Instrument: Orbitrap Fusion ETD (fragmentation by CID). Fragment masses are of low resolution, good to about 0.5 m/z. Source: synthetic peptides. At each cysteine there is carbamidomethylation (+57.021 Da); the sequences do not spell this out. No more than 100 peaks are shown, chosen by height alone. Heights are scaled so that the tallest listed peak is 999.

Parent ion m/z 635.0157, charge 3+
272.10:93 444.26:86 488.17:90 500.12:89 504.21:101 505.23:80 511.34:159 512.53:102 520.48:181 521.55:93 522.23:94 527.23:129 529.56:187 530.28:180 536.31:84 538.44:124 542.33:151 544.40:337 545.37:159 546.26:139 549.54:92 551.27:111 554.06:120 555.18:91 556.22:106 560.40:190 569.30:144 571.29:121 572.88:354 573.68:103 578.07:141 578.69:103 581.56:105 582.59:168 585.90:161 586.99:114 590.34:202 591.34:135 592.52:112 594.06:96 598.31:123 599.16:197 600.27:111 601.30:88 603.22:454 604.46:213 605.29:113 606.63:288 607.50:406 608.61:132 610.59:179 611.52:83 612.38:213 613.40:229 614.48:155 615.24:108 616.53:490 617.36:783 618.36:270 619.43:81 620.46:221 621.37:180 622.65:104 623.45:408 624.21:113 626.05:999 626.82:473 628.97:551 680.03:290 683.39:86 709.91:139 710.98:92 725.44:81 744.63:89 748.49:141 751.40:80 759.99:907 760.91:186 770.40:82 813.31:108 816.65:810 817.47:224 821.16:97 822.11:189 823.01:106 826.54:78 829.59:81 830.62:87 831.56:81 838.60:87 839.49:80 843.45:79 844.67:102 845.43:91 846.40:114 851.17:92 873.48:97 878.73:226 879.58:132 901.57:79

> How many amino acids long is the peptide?
Peptide length = 18 residues.

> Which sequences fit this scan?
TGIICTIGPASRSVETLK
Confidence in the match: firm

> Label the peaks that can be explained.
b3 = 272.10, y10^2+ = 544.40, y11^2+ = 572.88, y13^2+ = 680.03, y14^2+ = 759.99, y15^2+ = 816.65

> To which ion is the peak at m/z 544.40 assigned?
m/z 544.40 represents y10^2+, namely the last 10 residues (PASRSVETLK), charge 2+.

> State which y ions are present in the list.
y10, y11, y13, y14 and y15.